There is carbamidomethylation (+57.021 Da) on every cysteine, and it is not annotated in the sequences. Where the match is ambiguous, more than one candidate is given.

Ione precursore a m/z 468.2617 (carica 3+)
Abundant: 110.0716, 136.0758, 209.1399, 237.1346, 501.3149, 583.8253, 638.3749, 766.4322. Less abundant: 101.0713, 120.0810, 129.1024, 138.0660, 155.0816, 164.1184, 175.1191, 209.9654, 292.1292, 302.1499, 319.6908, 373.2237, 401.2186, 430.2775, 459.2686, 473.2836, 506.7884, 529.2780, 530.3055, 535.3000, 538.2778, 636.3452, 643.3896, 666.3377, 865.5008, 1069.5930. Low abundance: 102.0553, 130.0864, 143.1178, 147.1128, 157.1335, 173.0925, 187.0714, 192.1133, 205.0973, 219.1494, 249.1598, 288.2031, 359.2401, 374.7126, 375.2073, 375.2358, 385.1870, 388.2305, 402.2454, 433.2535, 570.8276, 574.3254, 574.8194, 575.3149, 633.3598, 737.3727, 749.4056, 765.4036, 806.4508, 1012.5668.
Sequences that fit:
1) HVPGFVQHAAALR | 0.99
Modified residues: none
Calculated monoisotopic mass: 1401.7630 Da
Bond coverage: 12 of 12
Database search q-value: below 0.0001
From protein: Glutathione-dependent peroxiredoxin (H16_A3267, Q0K6N0)
Taxon: Cupriavidus necator
Observed mass: 1401.763 Da
Stretches of unproven order: none
Fragment ions: Q immonium (101.0713); H immonium (110.0716); F immonium (120.0810); int PG (155.0816); y1 (175.1191); int GF (205.0973); a2 (209.1399); b2 (237.1346); y2 (288.2031); int PGF (302.1499); y6++ (319.6908); y3 (359.2401); y7-NH3++ (375.2073); int VPGF (401.2186); y4 (430.2775); y8++ (433.2535); y5 (501.3149); y9++ (506.7884); int PGFVQ (529.2780); y10++ (535.3000); b5 (538.2778); y11-NH3++ (575.3149); y11++ (583.8253); y12++ (633.3598); y6 (638.3749); int PGFVQH (666.3377); y7-NH3 (749.4056); b7 (765.4036); y7 (766.4322); y8 (865.5008); y9 (1012.5668); y10 (1069.5930)
Probably mixed in: EGLYAQVR [z=2] - b2 (187.0714); y3 (402.2454); y4 (473.2836); y5 (636.3452); y7 (806.4508)

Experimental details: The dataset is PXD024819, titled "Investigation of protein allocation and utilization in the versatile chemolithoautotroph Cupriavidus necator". Taxonomy: Cupriavidus necator H16. Experimental condition: strain: H16 (DSM 428); genome: GCA_000009285.2; material: whole cells; setting: chemostat steady state; medium: minimal medium, ammonium limitation (fructose carbon source); dilution rate: 0.20 per hour. Digestion of the proteins employed trypsin. Fragmentation: HCD; instrument: Q Exactive HF.